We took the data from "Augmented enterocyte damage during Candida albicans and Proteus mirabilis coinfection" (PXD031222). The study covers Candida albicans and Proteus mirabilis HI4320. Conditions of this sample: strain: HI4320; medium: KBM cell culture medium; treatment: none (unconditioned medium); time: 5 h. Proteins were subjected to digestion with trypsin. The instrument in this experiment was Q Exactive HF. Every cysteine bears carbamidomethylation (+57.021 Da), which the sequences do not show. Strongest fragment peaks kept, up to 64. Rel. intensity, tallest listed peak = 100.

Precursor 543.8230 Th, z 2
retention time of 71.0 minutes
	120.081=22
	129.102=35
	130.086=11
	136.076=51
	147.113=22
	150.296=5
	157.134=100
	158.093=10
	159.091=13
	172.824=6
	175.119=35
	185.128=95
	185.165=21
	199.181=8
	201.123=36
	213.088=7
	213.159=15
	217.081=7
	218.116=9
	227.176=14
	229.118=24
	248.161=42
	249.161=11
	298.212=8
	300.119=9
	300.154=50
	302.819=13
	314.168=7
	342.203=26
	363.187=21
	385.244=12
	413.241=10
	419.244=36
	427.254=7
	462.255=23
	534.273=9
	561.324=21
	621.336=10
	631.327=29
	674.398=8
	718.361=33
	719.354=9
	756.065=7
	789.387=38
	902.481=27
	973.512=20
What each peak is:
- y1 +K, 147.113
- y2 +T, 248.161
- y3 +D, 363.187
- y4 +V, 462.255
- y5 +V, 561.324
- b2 +LA, 185.128
- b3 +D, 300.154
- b4 +I, 413.241
- y1-18, 129.102
- y1-17, 130.086
- y7-18(2+), 385.244
- a2, 157.134
- int IV-28, 185.165
- int II-28, 199.181
- int DI-28, 201.123
- int IV, 213.159
- int DT, 217.081
- int II, 227.176
- int DI, 229.118
- int DII, 342.203
- int IVVD, 427.254
Candidates, best first: {"LADIIVVDTK": 0.99}
Modified residues: none
Molecular formula: C49H87N11O16
Precursor error: -1.6 ppm
Intensity explained: 58%
Precursor neutral mass: 1085.631 Da
Probably mixed in: IALASPDMIR, 2+, precursor 543.80. Ions: y1 175.119, b3 298.212, y3 419.244, y4 534.273, y5 631.327, y7 789.387, y8 902.481, y9 973.512